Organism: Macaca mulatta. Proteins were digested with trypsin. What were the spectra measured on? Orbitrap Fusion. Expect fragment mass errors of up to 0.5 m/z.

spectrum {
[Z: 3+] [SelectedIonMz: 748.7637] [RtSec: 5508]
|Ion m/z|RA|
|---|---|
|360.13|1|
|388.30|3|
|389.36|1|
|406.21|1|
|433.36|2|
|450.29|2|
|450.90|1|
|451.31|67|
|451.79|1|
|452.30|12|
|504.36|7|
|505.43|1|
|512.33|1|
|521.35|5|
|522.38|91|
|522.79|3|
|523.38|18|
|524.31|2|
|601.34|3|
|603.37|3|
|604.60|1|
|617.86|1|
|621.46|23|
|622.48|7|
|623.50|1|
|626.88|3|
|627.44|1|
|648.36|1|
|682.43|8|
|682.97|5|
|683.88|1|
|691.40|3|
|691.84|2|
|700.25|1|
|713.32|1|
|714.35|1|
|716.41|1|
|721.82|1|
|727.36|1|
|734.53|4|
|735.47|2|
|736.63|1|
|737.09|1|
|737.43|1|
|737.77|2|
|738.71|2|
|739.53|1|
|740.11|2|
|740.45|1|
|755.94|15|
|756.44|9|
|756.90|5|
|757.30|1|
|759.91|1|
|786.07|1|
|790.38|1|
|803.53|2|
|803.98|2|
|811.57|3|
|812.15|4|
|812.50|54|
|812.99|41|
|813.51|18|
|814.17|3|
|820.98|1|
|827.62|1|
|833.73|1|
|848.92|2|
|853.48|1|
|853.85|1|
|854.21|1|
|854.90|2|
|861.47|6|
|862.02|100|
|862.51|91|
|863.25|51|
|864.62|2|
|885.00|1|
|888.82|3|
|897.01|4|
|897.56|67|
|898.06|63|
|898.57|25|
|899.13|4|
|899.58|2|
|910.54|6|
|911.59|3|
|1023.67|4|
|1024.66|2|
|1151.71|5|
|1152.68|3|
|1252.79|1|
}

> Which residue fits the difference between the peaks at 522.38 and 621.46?
The difference is 99.08, which corresponds to valine (V), residue mass 99.07.

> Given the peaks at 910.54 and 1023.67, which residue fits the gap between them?
Spacing 113.13 -> leucine or isoleucine (L/I), residue mass 113.08.

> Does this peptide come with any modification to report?
Yes, this peptide carries a TMTpro tag on the N-terminus and a TMTpro tag on K14.

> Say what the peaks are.
- 451.31: y1
- 504.36: y2-H2O
- 505.43: y2-H2O isotope
- 522.38: y2
- 621.46: y3
- 622.48: y3 isotope
- 626.88: b8²⁺
- 682.43: b9-H2O²⁺
- 691.40: b9²⁺
- 734.53: y4
- 735.47: y4 isotope
- 755.94: b10²⁺
- 811.57: b4
- 812.50: b11²⁺
- 862.02: b12²⁺
- 897.56: b13²⁺
- 910.54: b5
- 911.59: b5 isotope
- 1023.67: b6
- 1024.66: b6 isotope
- 1151.71: b7
- 1152.68: b7 isotope

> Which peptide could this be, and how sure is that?
- (+304.21)-QTNYVLQTEELVAK(+304.21)	0.99

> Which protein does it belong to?
Semenogelin II (A0A5F8AN13), residues 185 to 198; it is shared, with other genes numbering 2.

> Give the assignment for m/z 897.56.
m/z: 897.56 | Ion: b13²⁺ | Description: the first 13 residues (QTNYVLQTEELVA), charge 2+

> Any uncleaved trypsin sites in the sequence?
None present.

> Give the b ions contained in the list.
b4, b5, b6, b7, b8, b9, b10, b11, b12 and b13.